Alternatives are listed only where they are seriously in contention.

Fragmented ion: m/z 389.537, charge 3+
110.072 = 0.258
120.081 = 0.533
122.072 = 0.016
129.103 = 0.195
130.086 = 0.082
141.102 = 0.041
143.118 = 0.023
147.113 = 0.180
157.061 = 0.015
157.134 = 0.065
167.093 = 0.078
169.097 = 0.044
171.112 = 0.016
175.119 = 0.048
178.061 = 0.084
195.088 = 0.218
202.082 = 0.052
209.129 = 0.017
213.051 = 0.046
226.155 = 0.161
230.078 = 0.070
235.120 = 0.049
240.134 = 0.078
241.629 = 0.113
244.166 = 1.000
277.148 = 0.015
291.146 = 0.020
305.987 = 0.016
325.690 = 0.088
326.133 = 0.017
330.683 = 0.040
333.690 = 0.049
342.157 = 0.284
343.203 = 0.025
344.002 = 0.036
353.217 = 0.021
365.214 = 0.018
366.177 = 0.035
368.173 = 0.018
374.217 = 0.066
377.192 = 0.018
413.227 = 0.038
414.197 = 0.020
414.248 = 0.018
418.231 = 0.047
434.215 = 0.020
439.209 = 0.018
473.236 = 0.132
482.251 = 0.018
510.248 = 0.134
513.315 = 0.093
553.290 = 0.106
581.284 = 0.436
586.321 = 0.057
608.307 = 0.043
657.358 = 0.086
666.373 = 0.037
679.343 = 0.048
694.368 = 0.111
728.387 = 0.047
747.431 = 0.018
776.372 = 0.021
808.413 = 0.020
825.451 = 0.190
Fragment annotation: y1 +K = 147.11, y2 +P = 244.17, y4 +ND = 473.24, y5 +I = 586.32, y6 +A = 657.36, y8 +PA = 825.45, y8++ = 413.23, b3 +FGH = 342.16, b4 +P = 439.21, b5 +A = 510.25, b6 +A = 581.28, b6++ = 291.15, b7 +I = 694.37, b8 +N = 808.41, y1-H2O = 129.10, y1-NH3 = 130.09, y2-H2O = 226.16, a5 = 482.25, a6 = 553.29, a7 = 666.37, int(PA-CO) = 141.10, int(GH-CO) = 167.09, int(PA) = 169.10, int(GH) = 195.09, int(ND-CO) = 202.08, int(ND) = 230.08, int(HP) = 235.12, int(PAA) = 240.13, int(PAAI) = 353.22, int(HPAA) = 377.19, int(AIND) = 414.20, imm. H = 110.07, imm. F = 120.08
Candidate sequences: {"FGHPAAINDPK": 0.99}
Mods: none
Explained intensity: 80%
Backbone bonds with an ion: 8 of 10
Taxon: Homo sapiens
Neutral mass: 1165.589 Da

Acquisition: Sample species: Homo sapiens. These are HCD spectra.